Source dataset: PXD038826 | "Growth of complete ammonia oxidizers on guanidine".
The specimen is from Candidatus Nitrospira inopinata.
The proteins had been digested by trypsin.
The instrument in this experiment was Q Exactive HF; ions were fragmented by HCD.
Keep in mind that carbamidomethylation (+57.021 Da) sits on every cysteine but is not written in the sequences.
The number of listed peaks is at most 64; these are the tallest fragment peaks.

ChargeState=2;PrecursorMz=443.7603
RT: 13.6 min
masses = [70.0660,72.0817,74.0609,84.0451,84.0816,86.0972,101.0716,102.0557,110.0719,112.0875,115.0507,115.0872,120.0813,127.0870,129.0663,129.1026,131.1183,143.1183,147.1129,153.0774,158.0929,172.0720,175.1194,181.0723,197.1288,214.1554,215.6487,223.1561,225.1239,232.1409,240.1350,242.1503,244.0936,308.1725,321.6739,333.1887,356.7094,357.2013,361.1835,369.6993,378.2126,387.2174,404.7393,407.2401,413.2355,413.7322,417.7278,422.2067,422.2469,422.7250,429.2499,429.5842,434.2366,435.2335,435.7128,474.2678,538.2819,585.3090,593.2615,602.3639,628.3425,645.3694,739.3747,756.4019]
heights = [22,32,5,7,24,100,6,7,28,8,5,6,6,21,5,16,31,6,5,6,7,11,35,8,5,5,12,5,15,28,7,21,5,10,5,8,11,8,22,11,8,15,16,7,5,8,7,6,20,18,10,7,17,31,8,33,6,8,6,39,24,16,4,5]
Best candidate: LQK[+43.0058]IEGR
Assignment confidence: 0.90
Could also be: nothing close
Mods: carbamylation on K3
Monoisotopic mass: 885.5032 Da
Precursor mass error: +3.2 ppm
Intensity explained: 40%
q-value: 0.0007
From protein: Putative Tol-Pal system protein YbgF (NITINOP_1950, A0A0S4KUX2)
Protein positions: 81-87
Measured neutral mass: 885.506 Da
Order not fixed by the main ion series: none
Assignments: 175.1194: y1+; 232.1409: y2+; 361.1835: y3+; 474.2678: y4+; 645.3694: y5+; 387.2174: y6++; 242.1503: b2+; 158.0929: y1-NH3+; 628.3425: y5-NH3+; 756.4019: y6-NH3+; 378.2126: y6-H2O++; 225.1239: b2-NH3+; 214.1554: a2+; 84.0451: Imm-E-H2O; 86.0972: Imm-L/I; 101.0716: Imm-Q; 102.0557: Imm-E; 112.0875: Imm-R-NH3